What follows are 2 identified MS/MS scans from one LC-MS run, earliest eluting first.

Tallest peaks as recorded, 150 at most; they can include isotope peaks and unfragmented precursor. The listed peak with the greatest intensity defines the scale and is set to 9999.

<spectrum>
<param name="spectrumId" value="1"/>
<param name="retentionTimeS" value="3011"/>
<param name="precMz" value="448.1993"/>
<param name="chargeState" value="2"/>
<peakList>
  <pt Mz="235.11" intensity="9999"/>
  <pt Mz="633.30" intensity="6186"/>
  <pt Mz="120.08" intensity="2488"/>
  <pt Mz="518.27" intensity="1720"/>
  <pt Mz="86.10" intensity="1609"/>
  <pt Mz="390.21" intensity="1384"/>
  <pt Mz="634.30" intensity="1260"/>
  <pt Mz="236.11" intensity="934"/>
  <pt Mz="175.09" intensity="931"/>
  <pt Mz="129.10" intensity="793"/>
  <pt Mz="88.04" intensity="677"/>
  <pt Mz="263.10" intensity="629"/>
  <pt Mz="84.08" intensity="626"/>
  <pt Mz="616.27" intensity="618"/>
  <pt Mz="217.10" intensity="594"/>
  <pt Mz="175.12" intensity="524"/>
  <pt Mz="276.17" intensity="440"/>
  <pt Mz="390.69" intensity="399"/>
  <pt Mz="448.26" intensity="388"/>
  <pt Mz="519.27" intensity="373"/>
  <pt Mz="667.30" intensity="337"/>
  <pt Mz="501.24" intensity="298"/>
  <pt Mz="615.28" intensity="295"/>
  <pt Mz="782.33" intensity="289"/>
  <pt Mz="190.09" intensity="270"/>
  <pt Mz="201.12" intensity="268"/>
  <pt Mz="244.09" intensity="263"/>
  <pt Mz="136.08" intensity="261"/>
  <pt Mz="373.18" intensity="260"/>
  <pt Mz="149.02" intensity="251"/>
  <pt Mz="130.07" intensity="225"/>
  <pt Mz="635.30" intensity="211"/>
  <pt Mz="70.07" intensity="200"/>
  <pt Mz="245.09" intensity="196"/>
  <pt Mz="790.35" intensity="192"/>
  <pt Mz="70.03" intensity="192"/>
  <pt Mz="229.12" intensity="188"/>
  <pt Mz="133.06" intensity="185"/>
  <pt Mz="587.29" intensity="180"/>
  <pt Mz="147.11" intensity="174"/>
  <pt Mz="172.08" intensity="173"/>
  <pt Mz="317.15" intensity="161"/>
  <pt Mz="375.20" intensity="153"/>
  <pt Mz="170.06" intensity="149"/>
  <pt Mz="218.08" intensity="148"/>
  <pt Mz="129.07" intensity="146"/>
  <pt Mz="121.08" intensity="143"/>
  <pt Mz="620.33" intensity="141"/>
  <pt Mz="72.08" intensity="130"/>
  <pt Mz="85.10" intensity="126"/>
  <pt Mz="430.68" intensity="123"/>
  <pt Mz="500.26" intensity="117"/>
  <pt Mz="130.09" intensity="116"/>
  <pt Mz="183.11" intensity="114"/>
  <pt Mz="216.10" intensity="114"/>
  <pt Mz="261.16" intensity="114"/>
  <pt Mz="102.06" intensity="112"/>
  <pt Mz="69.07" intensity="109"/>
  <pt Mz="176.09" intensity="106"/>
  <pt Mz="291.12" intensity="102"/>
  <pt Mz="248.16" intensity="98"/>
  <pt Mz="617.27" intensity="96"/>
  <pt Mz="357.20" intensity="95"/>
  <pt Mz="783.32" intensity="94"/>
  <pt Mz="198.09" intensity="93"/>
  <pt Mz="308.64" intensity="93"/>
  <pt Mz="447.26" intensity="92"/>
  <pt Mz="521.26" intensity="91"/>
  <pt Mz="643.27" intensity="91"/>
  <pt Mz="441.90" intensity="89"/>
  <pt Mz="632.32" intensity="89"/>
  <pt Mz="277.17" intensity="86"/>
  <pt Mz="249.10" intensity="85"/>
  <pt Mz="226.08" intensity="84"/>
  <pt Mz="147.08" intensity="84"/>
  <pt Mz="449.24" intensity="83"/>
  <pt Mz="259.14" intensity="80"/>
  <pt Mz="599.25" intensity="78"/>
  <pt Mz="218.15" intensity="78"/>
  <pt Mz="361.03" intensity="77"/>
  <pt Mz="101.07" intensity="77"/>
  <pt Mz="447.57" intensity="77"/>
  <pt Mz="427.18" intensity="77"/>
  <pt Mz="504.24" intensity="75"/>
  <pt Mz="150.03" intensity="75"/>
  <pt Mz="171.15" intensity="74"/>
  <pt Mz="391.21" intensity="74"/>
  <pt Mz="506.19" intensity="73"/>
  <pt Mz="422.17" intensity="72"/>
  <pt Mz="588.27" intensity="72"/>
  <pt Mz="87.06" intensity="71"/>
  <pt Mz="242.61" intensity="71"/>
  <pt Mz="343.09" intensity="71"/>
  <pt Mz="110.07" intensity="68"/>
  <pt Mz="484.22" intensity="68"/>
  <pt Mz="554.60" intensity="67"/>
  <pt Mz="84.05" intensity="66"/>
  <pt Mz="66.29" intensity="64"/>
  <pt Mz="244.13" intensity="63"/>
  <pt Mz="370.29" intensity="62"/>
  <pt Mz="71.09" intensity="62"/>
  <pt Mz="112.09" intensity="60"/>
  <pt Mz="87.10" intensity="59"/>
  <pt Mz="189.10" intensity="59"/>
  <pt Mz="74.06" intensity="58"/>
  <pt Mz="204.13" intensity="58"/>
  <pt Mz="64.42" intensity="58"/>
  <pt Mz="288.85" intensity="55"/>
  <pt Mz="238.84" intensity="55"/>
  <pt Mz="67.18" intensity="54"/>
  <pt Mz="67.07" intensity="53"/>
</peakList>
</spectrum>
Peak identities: 74.06: immonium T; 84.05: immonium Q-NH3; 87.06: immonium N; 88.04: a1+; 101.07: immonium Q; 112.09: immonium R-NH3; 120.08: immonium F; 121.08: immonium F 13C; 175.12: y1+; 198.09: int NT-H2O; 216.10: int NT; 235.11: a2+; 236.11: a2+ 13C; 244.09: int N(deam)Q; 245.09: b2-H2O+; 259.14: y2-NH3+; 263.10: b2+; 276.17: y2+; 277.17: y2+ 13C; 308.64: y5-NH3++; 317.15: y5++; 373.18: y3-NH3+; 390.21: y3+; 390.69: y6++; 391.21: y3+ 13C; 500.26: y4-H2O+; 501.24: y4-NH3+; 506.19: b4+; 518.27: y4+; 519.27: y4+ 13C; 615.28: y5-H2O+; 616.27: y5-NH3+; 617.27: y5-NH3+ 13C; 633.30: y5+; 634.30: y5+ 13C; 635.30: y5+ 13C2
Rank 1: DFN(deam)QNTR - 0.99
Mods: deamidation on N3
Chemical formula: C36H54N12O15
Calculated monoisotopic mass: 894.3832 Da
Matched intensity: 70%
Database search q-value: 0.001
From protein: 5'-3' exoribonuclease 1 (XRN1, P22147)
Neutral mass: 894.384 Da

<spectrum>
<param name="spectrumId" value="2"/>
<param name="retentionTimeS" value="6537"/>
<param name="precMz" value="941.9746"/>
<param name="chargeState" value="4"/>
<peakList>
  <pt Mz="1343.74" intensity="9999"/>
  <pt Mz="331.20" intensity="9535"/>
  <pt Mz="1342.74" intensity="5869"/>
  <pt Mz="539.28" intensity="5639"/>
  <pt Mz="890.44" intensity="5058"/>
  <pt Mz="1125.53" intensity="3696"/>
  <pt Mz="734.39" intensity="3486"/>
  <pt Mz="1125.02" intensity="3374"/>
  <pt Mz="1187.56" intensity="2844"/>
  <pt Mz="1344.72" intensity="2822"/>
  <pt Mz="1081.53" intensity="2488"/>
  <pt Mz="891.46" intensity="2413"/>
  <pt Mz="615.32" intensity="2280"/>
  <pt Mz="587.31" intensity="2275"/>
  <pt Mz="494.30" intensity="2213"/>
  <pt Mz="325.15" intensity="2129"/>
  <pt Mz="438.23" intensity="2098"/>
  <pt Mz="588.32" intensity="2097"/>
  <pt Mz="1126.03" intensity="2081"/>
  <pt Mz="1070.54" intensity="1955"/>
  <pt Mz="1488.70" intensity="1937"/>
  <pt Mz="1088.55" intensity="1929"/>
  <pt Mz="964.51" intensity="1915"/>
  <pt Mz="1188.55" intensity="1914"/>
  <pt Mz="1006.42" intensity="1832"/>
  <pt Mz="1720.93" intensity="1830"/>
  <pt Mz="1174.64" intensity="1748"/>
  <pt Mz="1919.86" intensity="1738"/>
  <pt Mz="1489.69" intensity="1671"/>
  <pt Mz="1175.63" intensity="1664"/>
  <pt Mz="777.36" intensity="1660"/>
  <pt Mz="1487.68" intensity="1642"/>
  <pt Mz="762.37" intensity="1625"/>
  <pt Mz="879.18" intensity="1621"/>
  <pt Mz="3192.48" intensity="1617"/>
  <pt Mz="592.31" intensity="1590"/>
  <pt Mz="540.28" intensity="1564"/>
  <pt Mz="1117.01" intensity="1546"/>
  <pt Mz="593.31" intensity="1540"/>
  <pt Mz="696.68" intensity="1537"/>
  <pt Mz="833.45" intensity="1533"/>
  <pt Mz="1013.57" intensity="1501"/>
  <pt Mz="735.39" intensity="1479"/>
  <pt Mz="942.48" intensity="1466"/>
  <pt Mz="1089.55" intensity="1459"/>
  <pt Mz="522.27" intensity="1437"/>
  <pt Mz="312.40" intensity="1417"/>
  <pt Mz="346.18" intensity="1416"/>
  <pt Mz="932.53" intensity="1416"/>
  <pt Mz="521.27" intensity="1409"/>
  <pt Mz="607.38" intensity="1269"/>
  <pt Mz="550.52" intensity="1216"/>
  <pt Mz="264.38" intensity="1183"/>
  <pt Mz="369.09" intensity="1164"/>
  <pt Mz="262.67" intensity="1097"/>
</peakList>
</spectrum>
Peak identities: 331.20: y3+; 587.31: y5+; 588.32: y5+ 13C; 615.32: b6+; 734.39: y6+; 735.39: y6+ 13C; 833.45: y7+; 890.44: b9+; 1070.54: b11-H2O+; 1081.53: y9+; 1088.55: b11+; 1089.55: b11+ 13C; 1125.02: y19++; 1125.53: y19++ 13C; 1126.03: y19++ 13C2; 1487.68: y12+; 1488.70: y12+ 13C
Rank 1: LGAEMLAGFPTLLSLPFTSSLEYNETM(ox)VFQQPSK isolated at M+2 - 0.90
Mods: oxidation on M27
Chemical formula: C171H264N38O53S2
Calculated monoisotopic mass: 3761.8572 Da
Matched intensity: 37%
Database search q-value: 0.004
From protein: 5'-3' exoribonuclease 1 (XRN1, P22147)
Neutral mass: 3763.869 Da (M+2 peak)

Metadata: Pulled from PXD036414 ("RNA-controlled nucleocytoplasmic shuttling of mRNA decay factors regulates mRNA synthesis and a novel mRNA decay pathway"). Sample species: Saccharomyces cerevisiae. The study asks how nucleocytoplasmic shuttling of the yeast mRNA decay factor Xrn1, imported by the karyopherin Kap120 through two nuclear localization sequences, controls mRNA synthesis and decay. Proteomics runs profile the interactome of FLAG-tagged Xrn1 purified from yeast. Sample conditions: treatment: anti-FLAG pull-down (bait Xrn1-FLAG); extract: SDS-PAGE in-gel tryptic digest. Digestion: trypsin. MS instrument: Q Exactive | fragmentation: HCD.